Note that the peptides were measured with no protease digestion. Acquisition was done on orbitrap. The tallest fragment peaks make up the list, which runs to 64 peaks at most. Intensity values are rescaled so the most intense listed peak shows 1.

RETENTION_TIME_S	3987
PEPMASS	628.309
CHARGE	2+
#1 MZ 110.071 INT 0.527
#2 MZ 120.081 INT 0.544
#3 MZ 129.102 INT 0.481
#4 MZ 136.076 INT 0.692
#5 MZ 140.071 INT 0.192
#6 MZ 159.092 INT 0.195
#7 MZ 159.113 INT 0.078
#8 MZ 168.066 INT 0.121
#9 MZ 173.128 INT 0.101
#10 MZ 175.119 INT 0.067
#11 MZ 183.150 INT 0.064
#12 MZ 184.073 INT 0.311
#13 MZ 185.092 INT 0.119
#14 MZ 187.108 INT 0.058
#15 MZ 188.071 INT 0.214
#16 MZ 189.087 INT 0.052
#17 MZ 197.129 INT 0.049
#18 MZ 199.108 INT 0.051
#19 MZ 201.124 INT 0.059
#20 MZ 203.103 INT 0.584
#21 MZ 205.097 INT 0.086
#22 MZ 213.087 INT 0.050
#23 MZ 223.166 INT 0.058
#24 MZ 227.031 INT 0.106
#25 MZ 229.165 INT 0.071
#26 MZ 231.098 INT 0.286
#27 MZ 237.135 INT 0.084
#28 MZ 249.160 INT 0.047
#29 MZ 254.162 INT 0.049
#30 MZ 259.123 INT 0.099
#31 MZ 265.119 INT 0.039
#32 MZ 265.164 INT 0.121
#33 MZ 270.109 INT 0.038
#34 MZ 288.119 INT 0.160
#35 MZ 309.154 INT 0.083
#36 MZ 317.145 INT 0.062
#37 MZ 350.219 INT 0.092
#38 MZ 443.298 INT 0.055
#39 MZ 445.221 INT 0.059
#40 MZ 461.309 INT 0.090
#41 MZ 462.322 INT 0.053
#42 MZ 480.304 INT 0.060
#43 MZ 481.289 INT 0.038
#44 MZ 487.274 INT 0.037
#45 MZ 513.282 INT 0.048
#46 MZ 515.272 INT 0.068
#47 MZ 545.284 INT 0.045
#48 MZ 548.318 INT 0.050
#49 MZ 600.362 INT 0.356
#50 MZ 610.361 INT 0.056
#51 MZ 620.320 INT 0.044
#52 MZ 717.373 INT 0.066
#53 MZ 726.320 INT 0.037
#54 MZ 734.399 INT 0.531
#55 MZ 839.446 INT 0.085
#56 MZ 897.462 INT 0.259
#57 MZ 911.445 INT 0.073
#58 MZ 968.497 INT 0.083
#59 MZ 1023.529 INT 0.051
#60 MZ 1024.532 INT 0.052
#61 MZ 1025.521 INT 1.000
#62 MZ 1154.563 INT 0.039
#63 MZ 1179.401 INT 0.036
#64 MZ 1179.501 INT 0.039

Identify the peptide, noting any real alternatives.
- TEGAYPRLYW (prob. 0.99)

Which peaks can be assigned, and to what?
Imm-Y = 136.076, Imm-W = 159.092, a2 = 203.103, y1 = 205.097, b2-H2O = 213.087, b2 = 231.098, int PR = 254.162, b3-H2O = 270.109, b3 = 288.119, y4-NH3 = 620.320, y5-NH3 = 717.373, y5 = 734.399, y6 = 897.462, y7 = 968.497, y8 = 1025.521, y9 = 1154.563

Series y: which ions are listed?
y1, y5, y6, y7, y8 and y9.

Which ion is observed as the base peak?
The ion y8 gives the peak at m/z 1025.521; it corresponds to the last 8 residues (GAYPRLYW), charge 1+.

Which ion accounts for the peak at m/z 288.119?
Peak m/z 288.119 -> b3: the first 3 residues (TEG), charge 1+.

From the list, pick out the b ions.
b2 and b3.